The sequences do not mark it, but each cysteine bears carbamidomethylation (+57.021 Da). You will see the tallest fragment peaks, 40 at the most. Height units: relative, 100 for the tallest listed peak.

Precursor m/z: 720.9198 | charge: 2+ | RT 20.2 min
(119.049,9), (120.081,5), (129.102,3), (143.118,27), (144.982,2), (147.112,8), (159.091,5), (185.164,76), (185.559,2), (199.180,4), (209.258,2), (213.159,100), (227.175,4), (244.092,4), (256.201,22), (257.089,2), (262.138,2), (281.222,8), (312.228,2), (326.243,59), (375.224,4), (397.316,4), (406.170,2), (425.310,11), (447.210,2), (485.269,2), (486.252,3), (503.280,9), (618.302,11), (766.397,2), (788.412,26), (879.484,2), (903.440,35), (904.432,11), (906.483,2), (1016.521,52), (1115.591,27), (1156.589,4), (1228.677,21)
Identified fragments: {"129.102": "y1-H2O", "147.112": "y1", "185.164": "a2", "199.180": "internal LL-CO", "213.159": "b2", "227.175": "internal LL", "244.092": "internal DQ", "262.138": "y2", "326.243": "b3", "375.224": "y3", "397.316": "a4", "425.310": "b4", "485.269": "y4-H2O", "486.252": "y4-NH3", "503.280": "y4", "618.302": "y5", "788.412": "y7", "903.440": "y8", "1016.521": "y9", "1115.591": "y10", "1228.677": "y11"}
Potential peptides:
1. VLLVIDGLDQLDK: 99%
Molecular formula: C65H113N15O21
Error: +1.0 ppm
Backbone bonds with an ion: 10 of 12
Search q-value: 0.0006
Precursor neutral mass: 1439.825 Da
Residues the ladder does not order: V1-L2, G7-L8

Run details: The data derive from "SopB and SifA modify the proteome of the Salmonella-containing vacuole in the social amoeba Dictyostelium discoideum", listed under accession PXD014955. The study covers Dictyostelium discoideum and Salmonella enterica subsp. enterica serovar Typhimurium str. 14028S. Recorded for this sample: fraction: gel slice 1. The protease used was trypsin. MS instrument: Q Exactive | fragmentation: HCD.